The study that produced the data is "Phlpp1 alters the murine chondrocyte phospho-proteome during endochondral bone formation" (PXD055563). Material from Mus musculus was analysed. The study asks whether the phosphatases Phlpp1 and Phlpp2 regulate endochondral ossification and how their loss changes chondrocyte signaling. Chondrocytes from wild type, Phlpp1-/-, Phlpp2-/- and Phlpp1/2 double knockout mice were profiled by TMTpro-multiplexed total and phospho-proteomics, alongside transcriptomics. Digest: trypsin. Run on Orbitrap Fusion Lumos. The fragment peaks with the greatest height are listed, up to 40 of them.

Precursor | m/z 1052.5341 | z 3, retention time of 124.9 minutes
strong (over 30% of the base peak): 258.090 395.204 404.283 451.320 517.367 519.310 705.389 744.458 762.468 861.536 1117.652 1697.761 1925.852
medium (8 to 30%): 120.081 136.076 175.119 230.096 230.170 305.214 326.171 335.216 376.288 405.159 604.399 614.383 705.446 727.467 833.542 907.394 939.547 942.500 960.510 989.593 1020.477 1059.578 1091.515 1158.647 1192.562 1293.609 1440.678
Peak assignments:
175.12 → y1
395.20 → y3
907.39 → y7
1020.48 → y8
1091.52 → y9
1192.56 → y10
1293.61 → y11
1440.68 → y12
1697.76 → y14
1925.85 → y16
404.28 → b1
517.37 → b2
604.40 → b3
705.45 → b4
762.47 → b5
861.54 → b6
989.59 → b7
1117.65 → b9
744.46 → b5-18
376.29 → a1
833.54 → a6
230.10 → int. PC(+57.02)-28
258.09 → int. PC(+57.02)
405.16 → int. PC(+57.02)F
120.08 → imm. F
136.08 → imm. Y
305.21 → tag ion
Best candidate: (+304.21)-VISTGVQAGIPMPC(+57.02)FTTALSFYDGYR
Estimated confidence: 99%
Also possible: none
PTMs: a TMTpro tag on the N-terminus and carbamidomethylation on C14 | Molecular formula: C137[13C]7H220N32[15N]2O41S2 | Theoretical neutral mass: 3154.5792 Da | Share of listed intensity explained: 69% | Protein match: 6-phosphogluconate dehydrogenase, decarboxylating (Pgd, Q9DCD0) | Protein positions: 409-434 | Observed mass: 3154.580 Da | Residues the ladder does not order: A8-G9, P11-M12, P13-C14, S20-D23, G24-Y25